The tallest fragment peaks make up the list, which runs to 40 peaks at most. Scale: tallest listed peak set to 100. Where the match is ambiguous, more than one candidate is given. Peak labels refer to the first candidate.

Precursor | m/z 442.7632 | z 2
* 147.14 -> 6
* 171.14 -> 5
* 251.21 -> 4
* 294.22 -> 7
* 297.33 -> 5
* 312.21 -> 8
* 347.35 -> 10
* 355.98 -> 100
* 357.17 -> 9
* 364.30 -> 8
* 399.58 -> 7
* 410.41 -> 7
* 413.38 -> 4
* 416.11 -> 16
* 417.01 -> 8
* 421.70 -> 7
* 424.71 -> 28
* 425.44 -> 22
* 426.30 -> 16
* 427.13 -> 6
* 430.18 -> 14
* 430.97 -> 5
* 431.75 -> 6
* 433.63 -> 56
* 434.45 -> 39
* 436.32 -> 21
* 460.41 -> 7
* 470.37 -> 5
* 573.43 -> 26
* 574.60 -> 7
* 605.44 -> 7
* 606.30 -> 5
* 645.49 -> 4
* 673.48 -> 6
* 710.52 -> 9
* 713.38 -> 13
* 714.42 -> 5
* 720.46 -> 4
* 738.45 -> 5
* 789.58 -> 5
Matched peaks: {"y3": 347.35, "y4": 460.41, "y5": 573.43, "y6": 710.52, "y6(2+)": 355.98, "b3": 312.21, "b7": 738.45, "b3-H2O": 294.22, "b7-H2O": 720.46, "precursor-H2O(2+)": 433.63, "y5+i": 574.60}
Ranked matches: {"SSHILTVK": 0.99}
Chemical formula: C39H69N11O12; Calculated monoisotopic mass: 883.5127 Da; Mass error: -1.0 ppm; Intensity explained: 45%; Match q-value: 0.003; Neutral mass: 883.512 Da; Order taken from the database: T6-V7

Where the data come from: The study's record names Bathymodiolus thermophilus and Bathymodiolus azoricus. The protease used was trypsin. Fragment tolerance: 0.5 m/z.